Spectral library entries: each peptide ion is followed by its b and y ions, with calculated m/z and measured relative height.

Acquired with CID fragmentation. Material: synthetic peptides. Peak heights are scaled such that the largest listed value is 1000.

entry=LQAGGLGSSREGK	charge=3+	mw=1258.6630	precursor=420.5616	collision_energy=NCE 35
(147.1128 4) [y1]
(167.0921 1) [y3(2+)]
(204.1343 16) [y2]
(242.1499 125) [b2]
(245.1426 1) [y4(2+)]
(288.6586 2) [y5(2+)]
(313.1870 24) [b3]
(332.1747 3) [y6(2+)]
(333.1768 3) [y3]
(360.6854 9) [y7(2+)]
(370.2085 5) [b4]
(427.2299 2) [b5]
(445.7382 9) [y9(2+)]
(464.2540 4) [b10(2+)]
(474.2489 109) [y10(2+)]
(489.2780 4) [y4]
(509.7674 1000) [y11(2+)]
(528.7753 22) [b11(2+)]
(540.3140 5) [b6]
(557.2860 10) [b12(2+)]
(573.7968 62) [y12(2+)]
(576.3100 4) [y5]
(597.3355 1) [b7]
(663.3420 2) [y6]
(684.3675 1) [b8]
(720.3635 6) [y7]
(833.4476 1) [y8]
(890.4690 1) [y9]
(927.5007 1) [b10]
(947.4905 1) [y10]
(1018.5276 1) [y11]

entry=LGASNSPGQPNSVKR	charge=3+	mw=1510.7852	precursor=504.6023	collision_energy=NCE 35
(171.1128 88) [b2]
(175.1190 9) [y1]
(242.1499 44) [b3]
(245.1608 5) [y4(2+)]
(302.1823 8) [y5(2+)]
(303.2139 8) [y2]
(329.1819 29) [b4]
(350.7086 139) [y6(2+)]
(402.2823 7) [y3]
(443.2249 87) [b5]
(443.2487 87) [y8(2+)]
(489.3144 35) [y4]
(491.7751 591) [y9(2+)]
(530.2569 21) [b6]
(535.2911 295) [y10(2+)]
(592.3126 388) [y11(2+)]
(603.3573 11) [y5]
(627.3097 78) [b7]
(635.8286 659) [y12(2+)]
(669.3441 7) [b14(2+)]
(671.3471 585) [y13(2+)]
(684.3311 26) [b8]
(699.8578 1000) [y14(2+)]
(700.4100 1000) [y6]
(812.3897 25) [b9]
(828.4686 2) [y7]
(885.4901 1) [y8]
(909.4424 1) [b10]
(982.5428 6) [y9]
(1209.5858 1) [b13]

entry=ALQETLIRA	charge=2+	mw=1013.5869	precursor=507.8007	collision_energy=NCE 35
(185.1284 56) [b2]
(246.1561 233) [y2]
(287.1896 4) [y5(2+)]
(313.1870 77) [b3]
(351.7109 1) [y6(2+)]
(359.2401 226) [y3]
(415.7402 503) [y7(2+)]
(442.2296 73) [b4]
(463.2769 1000) [b8(2+)]
(472.2822 176) [y8(2+)]
(472.3242 176) [y4]
(543.2773 68) [b5]
(573.3719 152) [y5]
(656.3614 103) [b6]
(702.4145 257) [y6]
(769.4454 133) [b7]
(830.4730 140) [y7]
(925.5466 2) [b8]
(943.5571 1) [y8]